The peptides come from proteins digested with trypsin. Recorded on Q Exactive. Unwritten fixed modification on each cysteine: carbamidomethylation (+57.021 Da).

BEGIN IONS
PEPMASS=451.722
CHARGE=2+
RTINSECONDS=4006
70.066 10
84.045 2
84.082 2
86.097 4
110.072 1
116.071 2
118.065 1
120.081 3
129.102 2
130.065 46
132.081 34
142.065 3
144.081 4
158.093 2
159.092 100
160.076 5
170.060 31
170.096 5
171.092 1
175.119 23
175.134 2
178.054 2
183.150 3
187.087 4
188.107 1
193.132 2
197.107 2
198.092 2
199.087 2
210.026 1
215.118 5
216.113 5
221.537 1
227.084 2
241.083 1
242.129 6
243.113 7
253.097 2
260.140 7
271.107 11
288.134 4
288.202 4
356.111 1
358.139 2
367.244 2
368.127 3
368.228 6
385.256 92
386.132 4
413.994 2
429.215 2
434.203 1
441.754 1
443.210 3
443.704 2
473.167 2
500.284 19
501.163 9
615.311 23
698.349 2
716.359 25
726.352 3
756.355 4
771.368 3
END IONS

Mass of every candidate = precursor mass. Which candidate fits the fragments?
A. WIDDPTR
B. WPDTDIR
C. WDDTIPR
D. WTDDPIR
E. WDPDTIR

Option D: WTDDPIR. Matched b and y ions stand at 2 for A, 3 for B, 3 for C, 7 for D and 3 for E.

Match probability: 99%
Peaks accounted for: 70.066 [imm. P], 86.097 [imm. L/I], 158.093 [y(1)-NH3], 159.092 [imm. W], 175.119 [y(1)], 242.129 [y(4)-NH3++], 260.140 [a(2)], 288.134 [b(2)], 288.202 [y(2)], 367.244 [y(3)-H2O], 368.228 [y(3)-NH3], 385.256 [y(3)], 443.210 [p-NH3++], 500.284 [y(4)], 615.311 [y(5)], 698.349 [y(6)-H2O], 716.359 [y(6)]